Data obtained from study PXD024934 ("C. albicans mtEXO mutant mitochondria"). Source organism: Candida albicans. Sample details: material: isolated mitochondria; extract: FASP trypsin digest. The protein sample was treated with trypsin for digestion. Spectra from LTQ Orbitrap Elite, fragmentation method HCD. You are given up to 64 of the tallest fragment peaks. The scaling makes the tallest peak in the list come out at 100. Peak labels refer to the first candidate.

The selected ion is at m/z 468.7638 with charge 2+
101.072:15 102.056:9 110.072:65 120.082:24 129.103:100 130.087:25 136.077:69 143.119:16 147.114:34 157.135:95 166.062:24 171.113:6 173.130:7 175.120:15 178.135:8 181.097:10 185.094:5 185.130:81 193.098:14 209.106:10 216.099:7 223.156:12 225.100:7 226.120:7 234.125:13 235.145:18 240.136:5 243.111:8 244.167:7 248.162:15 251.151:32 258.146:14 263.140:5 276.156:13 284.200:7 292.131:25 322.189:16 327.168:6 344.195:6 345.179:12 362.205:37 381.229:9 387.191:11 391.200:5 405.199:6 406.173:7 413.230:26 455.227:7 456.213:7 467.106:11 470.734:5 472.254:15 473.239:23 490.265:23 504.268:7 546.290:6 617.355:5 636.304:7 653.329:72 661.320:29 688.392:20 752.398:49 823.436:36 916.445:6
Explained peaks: Imm-Q = 101.072 | y1-18 = 129.103 | y1-17 = 130.087 | Imm-Y = 136.077 | internal-AV-28 = 143.119 | y1 = 147.114 | a2 = 157.135 | internal-AV = 171.113 | b2 = 185.130 | internal-NT = 216.099 | internal-VY-28 = 235.145 | internal-QN = 243.111 | y2 = 248.162 | internal-VY = 263.140 | b3 = 284.200 | internal-YQ = 292.131 | y5(2+) = 327.168 | y3-18 = 344.195 | y3-17 = 345.179 | y3 = 362.205 | internal-VYQ = 391.200 | internal-YQN = 406.173 | y4-18 = 472.254 | y4-17 = 473.239 | y4 = 490.265 | y5-17 = 636.304 | y5 = 653.329 | y6 = 752.398 | y7 = 823.436
Best match: LAVYQNTK (high, 99%)
Modified residues: none; Formula: C42H69N11O13; Calculated mass: 935.5076 Da; Mass error: +5.8 ppm; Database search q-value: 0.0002; Protein: Ion-transporting P-type ATPase (SPF1, Q59Q34); Taxon: Candida albicans; Order not shown by the fragments: none